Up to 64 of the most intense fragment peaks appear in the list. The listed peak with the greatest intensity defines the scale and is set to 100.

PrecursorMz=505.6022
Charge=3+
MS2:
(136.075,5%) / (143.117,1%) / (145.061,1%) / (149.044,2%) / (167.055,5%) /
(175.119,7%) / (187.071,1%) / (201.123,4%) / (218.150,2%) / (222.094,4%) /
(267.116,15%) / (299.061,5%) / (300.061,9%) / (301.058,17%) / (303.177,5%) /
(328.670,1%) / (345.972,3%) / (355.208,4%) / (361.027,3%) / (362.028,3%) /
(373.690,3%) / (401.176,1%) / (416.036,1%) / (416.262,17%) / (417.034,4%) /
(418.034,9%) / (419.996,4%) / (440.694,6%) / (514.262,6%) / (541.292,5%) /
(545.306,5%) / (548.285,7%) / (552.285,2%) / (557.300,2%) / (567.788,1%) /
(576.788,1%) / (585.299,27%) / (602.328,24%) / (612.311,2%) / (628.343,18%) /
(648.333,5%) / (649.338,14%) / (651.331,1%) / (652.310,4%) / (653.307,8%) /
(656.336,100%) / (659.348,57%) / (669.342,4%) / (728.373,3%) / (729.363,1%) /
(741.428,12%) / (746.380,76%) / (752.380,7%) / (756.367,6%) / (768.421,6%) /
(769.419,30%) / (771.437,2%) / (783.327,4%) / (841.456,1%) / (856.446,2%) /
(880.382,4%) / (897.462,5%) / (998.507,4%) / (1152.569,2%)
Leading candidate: DREIAALSGGELQR, firm
Chemical formula: C62H107N21O23 | Theoretical neutral mass: 1513.7849 Da | Error: -0.1 ppm | Residues the ladder does not order: D1-E3
Assigned peaks: {"175.12": "y(1)", "303.18": "y(2)", "416.26": "y(3)", "545.31": "y(4)", "602.33": "y(5)", "659.35": "y(6)", "746.38": "y(7)", "373.69": "y(7)²⁺", "401.18": "b(3)", "514.26": "b(4)", "585.30": "b(5)", "656.34": "b(6)", "328.67": "b(6)²⁺", "769.42": "b(7)", "856.45": "b(8)", "728.37": "y(7)-H2O", "841.46": "y(8)-H2O", "628.34": "a(6)", "741.43": "a(7)", "145.06": "internal SG", "187.07": "internal GE", "201.12": "internal LS"}

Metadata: The study covers Spodoptera frugiperda and Trichoplusia ni. Sample details: strain: High Five; material: cells; extract: tryptic peptides, high pH reversed-phase prefractionated; method: MaxQuant Andromeda peak list, HCD FTMS. The proteins were cleaved with trypsin. These are deconvoluted peaks, so an ion of higher charge, the precursor included, can appear at its 1+ m/z.